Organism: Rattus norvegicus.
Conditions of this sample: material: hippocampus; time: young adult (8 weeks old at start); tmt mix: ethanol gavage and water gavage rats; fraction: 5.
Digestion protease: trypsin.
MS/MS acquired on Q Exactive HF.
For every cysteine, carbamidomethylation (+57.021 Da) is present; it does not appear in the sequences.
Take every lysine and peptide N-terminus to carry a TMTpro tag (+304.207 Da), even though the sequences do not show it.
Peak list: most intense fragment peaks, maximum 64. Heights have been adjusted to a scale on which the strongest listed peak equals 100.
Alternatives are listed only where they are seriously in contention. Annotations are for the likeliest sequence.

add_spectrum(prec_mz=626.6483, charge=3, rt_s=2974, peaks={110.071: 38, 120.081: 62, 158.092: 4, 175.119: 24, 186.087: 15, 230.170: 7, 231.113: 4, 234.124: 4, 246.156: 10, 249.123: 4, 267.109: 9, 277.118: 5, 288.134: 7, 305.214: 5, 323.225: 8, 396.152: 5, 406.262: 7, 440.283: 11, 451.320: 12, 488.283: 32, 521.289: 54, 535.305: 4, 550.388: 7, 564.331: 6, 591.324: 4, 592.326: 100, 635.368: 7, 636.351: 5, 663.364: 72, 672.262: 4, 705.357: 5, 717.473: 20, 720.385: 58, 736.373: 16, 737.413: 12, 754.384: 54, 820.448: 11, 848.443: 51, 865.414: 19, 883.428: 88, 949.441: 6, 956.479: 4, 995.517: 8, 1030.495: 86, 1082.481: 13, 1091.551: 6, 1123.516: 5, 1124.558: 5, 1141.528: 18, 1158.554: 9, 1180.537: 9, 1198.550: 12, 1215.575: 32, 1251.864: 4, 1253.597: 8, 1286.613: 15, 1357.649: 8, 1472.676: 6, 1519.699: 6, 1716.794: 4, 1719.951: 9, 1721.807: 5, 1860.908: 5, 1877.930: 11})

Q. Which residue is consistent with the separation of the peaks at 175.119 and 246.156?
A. The residue matching the gap of 71.037 is alanine (A), residue mass 71.037.

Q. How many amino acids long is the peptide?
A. 14 residues.

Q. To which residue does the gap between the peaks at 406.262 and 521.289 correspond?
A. Observed difference: 115.027. Matching residue: aspartate (D). Residue mass: 115.027.

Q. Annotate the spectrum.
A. 175.12 [y1 +R], 246.16 [y2 +A], 488.28 [y4 +EL], 754.38 [y6 +EH], 883.43 [y7 +E], 1030.50 [y8 +F], 1158.55 [y9 +Q], 1215.58 [y10 +G], 1286.61 [y11 +A], 1357.65 [y12 +A], 1472.68 [y13 +D], 406.26 [b1 +T], 521.29 [b2 +D], 592.33 [b3 +A], 663.36 [b4 +A], 720.39 [b5 +G], 848.44 [b6 +Q], 995.52 [b7 +F], 1124.56 [b8 +E], 1253.60 [b9 +E], 1519.70 [b11 +HE], 158.09 [y1-NH3], 736.37 [y6-H2O], 865.41 [y7-H2O], 1141.53 [y9-NH3], 1198.55 [y10-NH3], 564.33 [a3], 635.37 [a4], 820.45 [a6], 1877.93 [parent], 186.09 [internal GQ], 249.12 [internal FE-CO], 267.11 [internal EH], 277.12 [internal FE], 396.15 [internal EEH], 110.07 [immonium H], 120.08 [immonium F], 305.21 [intact tag]

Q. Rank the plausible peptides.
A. TDAAGQFEEHELAR
Probability correct: 0.99

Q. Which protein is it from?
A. Vacuolar protein sorting 13 homolog D (Vps13d, A0A8I6GHP9), residues 3304 to 3317 (other genes whose proteins hold it: 1).

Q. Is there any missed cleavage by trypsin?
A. No.

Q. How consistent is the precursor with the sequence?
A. The expected m/z is 626.6486, making the error -0.5 ppm.